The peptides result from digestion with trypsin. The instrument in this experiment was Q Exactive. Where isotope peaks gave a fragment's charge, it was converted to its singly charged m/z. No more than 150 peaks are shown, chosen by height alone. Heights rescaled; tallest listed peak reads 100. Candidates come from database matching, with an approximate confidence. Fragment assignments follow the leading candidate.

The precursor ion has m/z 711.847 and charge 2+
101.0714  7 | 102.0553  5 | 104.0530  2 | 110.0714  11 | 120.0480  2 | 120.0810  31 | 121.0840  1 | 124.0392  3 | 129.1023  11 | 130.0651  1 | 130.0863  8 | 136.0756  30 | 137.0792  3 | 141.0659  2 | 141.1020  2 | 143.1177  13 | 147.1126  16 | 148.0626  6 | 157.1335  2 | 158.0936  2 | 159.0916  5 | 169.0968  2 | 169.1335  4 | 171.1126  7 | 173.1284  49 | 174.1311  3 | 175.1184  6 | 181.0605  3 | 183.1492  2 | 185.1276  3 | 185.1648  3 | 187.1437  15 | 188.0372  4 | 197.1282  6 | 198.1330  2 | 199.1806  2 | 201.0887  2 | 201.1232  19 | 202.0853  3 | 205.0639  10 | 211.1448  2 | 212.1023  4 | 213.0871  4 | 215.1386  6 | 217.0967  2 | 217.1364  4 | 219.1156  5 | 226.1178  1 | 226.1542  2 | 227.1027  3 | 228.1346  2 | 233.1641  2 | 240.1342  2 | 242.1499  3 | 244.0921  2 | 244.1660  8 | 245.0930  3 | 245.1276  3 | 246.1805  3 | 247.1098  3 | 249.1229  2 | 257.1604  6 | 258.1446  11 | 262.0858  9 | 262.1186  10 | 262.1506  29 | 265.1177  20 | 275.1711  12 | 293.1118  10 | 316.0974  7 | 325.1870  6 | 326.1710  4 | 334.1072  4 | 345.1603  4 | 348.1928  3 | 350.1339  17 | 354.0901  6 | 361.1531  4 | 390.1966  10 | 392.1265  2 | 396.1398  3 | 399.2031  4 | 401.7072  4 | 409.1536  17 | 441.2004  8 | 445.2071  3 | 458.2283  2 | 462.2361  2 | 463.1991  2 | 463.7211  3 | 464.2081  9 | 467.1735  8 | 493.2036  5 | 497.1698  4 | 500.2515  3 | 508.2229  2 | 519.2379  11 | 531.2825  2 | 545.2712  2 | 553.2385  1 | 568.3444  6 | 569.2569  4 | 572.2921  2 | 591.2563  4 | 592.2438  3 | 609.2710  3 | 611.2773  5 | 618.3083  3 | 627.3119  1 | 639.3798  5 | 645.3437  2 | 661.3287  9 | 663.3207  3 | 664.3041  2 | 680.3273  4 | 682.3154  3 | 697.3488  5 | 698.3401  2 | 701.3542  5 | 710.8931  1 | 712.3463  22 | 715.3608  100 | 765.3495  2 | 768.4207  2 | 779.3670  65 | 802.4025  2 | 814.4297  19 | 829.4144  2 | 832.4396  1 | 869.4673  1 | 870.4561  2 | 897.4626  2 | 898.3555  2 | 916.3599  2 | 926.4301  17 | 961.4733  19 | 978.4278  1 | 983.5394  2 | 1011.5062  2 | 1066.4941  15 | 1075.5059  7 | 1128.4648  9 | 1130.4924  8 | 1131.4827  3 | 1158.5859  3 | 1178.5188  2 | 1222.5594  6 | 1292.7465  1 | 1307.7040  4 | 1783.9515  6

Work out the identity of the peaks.
| m/z | ion |
|---|---|
| 101.0714 | immonium Q |
| 102.0553 | immonium E |
| 104.0530 | immonium M |
| 120.0810 | immonium F |
| 121.0840 | immonium F 13C |
| 129.1023 | y1-18 |
| 130.0863 | y1-17 |
| 147.1126 | y1 |
| 173.1284 | a2 |
| 174.1311 | a2 13C |
| 201.1232 | b2 |
| 257.1604 | y2-18 |
| 258.1446 | y2-17 |
| 275.1711 | y2 |
| 326.1710 | int PVE |
| 348.1928 | b3 |
| 361.1531 | int NM[Oxidation]V |
| 390.1966 | y3 |
| 399.2031 | y7-17^2 |
| 409.1536 | int FNM[Oxidation] |
| 441.2004 | int PVED |
| 445.2071 | b4-17 |
| 462.2361 | b4 |
| 508.2229 | int FNM[Oxidation]V |
| 519.2379 | y4 |
| 545.2712 | b5-64 |
| 569.2569 | int PVEDQ |
| 591.2563 | b5-18 |
| 592.2438 | b5-17 |
| 609.2710 | b5 |
| 618.3083 | y5 |
| 697.3488 | y6-18 |
| 698.3401 | y6-17 |
| 715.3608 | y6 |
| 814.4297 | y7 |
| 897.4626 | y8-64 |
| 961.4733 | y8 |
| 1011.5062 | y9-64 |
| 1075.5059 | y9 |

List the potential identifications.
SIFNM[Oxidation]VPVEDQK, probability 99%

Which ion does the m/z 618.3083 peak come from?
m/z 618.3083 is y5: the last 5 residues (VEDQK), charge 1+.

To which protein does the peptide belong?
Recoverin a (rcvrna, Q4V8S2), residues 128 to 139.